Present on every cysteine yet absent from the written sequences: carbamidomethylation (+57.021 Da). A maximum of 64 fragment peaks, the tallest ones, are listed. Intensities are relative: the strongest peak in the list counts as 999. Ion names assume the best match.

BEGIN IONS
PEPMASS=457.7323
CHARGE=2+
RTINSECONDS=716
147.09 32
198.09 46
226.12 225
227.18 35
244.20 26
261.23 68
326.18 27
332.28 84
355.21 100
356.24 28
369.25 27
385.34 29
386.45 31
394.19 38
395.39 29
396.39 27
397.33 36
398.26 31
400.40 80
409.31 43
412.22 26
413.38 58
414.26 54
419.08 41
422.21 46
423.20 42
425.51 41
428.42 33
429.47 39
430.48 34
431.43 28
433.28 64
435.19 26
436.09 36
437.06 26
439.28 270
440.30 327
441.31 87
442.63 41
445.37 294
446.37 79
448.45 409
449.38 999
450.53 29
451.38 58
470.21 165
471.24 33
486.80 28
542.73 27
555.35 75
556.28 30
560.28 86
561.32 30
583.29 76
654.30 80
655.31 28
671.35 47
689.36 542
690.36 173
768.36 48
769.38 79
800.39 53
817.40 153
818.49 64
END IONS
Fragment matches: 147.09 is y1; 261.23 is y2; 445.37 is y4; 560.28 is y5; 689.36 is y6; 817.40 is y7; 226.12 is b2; 355.21 is b3; 470.21 is b4; 654.30 is b6; 768.36 is b7; 671.35 is y6-H2O; 800.39 is y7-NH3; 198.09 is a2; 448.45 is prec-H2O^2; 356.24 is b3 M+1; 446.37 is y4 M+1; 471.24 is b4 M+1; 561.32 is y5 M+1; 655.31 is b6 M+1; 690.36 is y6 M+1; 818.49 is y7 M+1
Likeliest peptide: PKEDSPNK (confidence 0.45) or KPEDSPNK (confidence 0.30) or something unlisted (confidence 0.25)
These differ by one swap of neighbours.
Observed mass: 913.450 Da

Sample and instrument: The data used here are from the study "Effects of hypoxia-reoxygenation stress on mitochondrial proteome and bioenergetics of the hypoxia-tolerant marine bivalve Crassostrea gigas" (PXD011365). The sample was sourced from Magallana gigas. Sample conditions: material: gill mitochondria; extract: phosphoprotein-enriched mitochondrial proteins. Proteolysis was carried out with trypsin. MS/MS fragmentation: CID. Fragment tolerance: 0.5 m/z.